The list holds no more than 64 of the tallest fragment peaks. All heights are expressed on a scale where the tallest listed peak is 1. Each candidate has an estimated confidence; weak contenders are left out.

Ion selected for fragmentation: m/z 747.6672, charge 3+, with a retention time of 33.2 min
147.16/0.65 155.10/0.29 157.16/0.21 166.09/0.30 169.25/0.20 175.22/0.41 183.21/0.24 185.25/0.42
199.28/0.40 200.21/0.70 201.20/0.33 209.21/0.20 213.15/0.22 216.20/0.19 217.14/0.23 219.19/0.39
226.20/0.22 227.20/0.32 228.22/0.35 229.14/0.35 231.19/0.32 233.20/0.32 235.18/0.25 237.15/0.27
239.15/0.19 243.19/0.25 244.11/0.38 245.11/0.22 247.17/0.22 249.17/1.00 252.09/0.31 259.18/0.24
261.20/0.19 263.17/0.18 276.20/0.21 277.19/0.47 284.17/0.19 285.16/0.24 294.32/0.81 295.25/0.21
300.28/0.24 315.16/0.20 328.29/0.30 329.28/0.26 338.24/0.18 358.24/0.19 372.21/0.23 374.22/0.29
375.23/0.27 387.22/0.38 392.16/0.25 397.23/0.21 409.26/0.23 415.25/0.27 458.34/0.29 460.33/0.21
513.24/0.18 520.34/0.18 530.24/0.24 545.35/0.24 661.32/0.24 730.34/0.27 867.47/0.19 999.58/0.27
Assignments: y1+ at 147.16 | y2+ at 294.32 | y3+ at 409.26 | y8+ at 999.58 | b2+ at 277.19 | b4+ at 513.24 | y2-H2O+ at 276.20 | y3-NH3+ at 392.16 | y7-H2O+ at 867.47 | b2-H2O+ at 259.18 | b3-H2O+ at 358.24 | a2+ at 249.17
Candidates:
- EFVHNYDTHVNEAFEDFK | 0.90
PTMs: none
Chemical formula: C102H137N25O33
Calculated monoisotopic mass: 2239.9811 Da
Mass error: -0.6 ppm
Backbone bonds with an ion: 6 of 17
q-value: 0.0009
Measured neutral mass: 2239.980 Da
Order not shown by the fragments: E1-F2, V3-H4, N5-V10, N11-E15

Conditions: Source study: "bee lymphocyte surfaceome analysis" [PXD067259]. Organism of origin: Apis mellifera. Recorded for this sample: material: hemocytes; extract: cell-surface tryptic shaving peptides. For digestion, trypsin was used. Instrument: Orbitrap Exploris 240; fragmentation: HCD. Fragment m/z values are accurate only to about 0.5.